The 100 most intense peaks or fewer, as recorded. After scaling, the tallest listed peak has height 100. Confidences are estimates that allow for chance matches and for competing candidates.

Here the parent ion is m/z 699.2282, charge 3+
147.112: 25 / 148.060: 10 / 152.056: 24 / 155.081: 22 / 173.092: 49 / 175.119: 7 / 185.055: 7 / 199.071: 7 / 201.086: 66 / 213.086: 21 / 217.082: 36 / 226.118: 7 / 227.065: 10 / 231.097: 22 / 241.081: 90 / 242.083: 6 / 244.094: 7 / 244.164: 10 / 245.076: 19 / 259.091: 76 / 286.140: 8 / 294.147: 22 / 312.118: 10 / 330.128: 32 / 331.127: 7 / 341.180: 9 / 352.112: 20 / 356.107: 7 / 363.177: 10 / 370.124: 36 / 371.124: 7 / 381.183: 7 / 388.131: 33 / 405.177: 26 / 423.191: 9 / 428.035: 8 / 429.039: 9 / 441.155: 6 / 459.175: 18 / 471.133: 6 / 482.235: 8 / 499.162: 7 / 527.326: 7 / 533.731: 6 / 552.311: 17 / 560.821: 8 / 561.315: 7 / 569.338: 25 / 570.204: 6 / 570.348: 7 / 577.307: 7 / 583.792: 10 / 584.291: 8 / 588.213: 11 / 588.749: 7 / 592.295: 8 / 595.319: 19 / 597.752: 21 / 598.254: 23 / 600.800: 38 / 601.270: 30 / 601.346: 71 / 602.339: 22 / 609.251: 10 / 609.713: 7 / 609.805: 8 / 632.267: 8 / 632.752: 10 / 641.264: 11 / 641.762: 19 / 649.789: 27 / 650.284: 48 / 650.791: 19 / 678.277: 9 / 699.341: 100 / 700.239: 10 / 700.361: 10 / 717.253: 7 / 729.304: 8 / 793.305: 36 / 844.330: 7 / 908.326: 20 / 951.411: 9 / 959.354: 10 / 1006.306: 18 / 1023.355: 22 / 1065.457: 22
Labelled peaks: y1 +K = 147.112, y2 +M[Oxidation] = 294.147, y3 +E = 423.191, y5 +GE = 609.251, y8 +DDS[Phospho] = 1006.306, b2 +AE = 201.086, b3 +E = 330.128, b4 +E = 459.175, b5 +E = 588.213, b6 +E = 717.253, y3-H2O = 405.177, y6-H3PO4 = 678.277, y7-H3PO4 = 793.305, y8-H3PO4 = 908.326, y9-H3PO4 = 1023.355, b3-H2O = 312.118, b4-H2O = 441.155, b5-H2O = 570.204, a2 = 173.092, internal EEE-H2O = 370.124, internal EEE = 388.131, internal EEE-H2O M+1 = 371.124
Shortlist:
* AEEEEEEEDDDS[Phospho]GEEM[Oxidation]K, 99%
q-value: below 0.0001; Precursor neutral mass: 2094.663 Da; Stretches of unproven order: A1-E2, E7-D9, D10-S12, G13-E14

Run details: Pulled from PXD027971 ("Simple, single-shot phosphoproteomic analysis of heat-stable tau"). Species listed for the study: Macaca mulatta and Rattus norvegicus. Sample details: material: dorsolateral prefrontal cortex; time: 15.5 years of age; age group: young; extract: heat-stable fraction, TiO2 phosphopeptide enrichment. Digestion enzyme: trypsin. Spectra were acquired on Q Exactive.